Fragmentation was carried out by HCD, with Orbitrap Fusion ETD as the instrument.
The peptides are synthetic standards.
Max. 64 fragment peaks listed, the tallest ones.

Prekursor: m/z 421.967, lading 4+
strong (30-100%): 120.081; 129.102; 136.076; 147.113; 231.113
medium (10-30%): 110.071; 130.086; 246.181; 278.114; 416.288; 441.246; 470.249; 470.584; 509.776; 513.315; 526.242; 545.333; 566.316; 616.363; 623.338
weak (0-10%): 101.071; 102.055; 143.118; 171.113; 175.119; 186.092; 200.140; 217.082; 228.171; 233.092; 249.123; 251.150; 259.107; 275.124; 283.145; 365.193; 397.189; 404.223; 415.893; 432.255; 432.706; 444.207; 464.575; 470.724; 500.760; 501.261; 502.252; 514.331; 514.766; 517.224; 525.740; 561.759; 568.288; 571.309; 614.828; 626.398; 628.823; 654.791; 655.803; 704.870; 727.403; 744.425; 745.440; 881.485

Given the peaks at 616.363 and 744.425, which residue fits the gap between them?
The residue matching the gap of 128.062 is glutamine (Q), residue mass 128.059.

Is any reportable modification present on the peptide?
No, nothing to report.

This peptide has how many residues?
It has 14 residues.

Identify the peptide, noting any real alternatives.
EFYNLHHQAEGLVK, probability 99%

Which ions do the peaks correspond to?
136.076	immonium Y
120.081	immonium F
129.102	y1-H2O
147.113	y1
509.776	y9++
623.338	y11++
130.086	y1-NH3
246.181	y2
416.288	y4
110.071	immonium H
526.242	b8-H2O++
470.584	y12+++ isotope
470.249	y12+++
616.363	y6
278.114	int. YN
441.246	y8++
545.333	y5
566.316	y10++
881.485	y8
614.828	y11-NH3++
744.425	y7
654.791	b11-H2O++
102.055	a1
251.150	int. LH
249.123	a2
101.071	immonium Q
561.759	b9-H2O++
143.118	int. GL-CO
275.124	int. HH
259.107	b2-H2O
415.893	y11+++
745.440	y7 isotope
501.261	y9-NH3++
704.870	y12++
727.403	y7-NH3
171.113	int. GL
502.252	int. NLHH
365.193	int. NLH
228.171	y2-H2O

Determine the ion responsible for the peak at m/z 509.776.
The peak at m/z 509.776 comes from y9++, that is, the last 9 residues (HHQAEGLVK), charge 2+.

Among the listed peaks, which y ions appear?
y1, y2, y4, y5, y6, y7, y8, y9, y10, y11 and y12.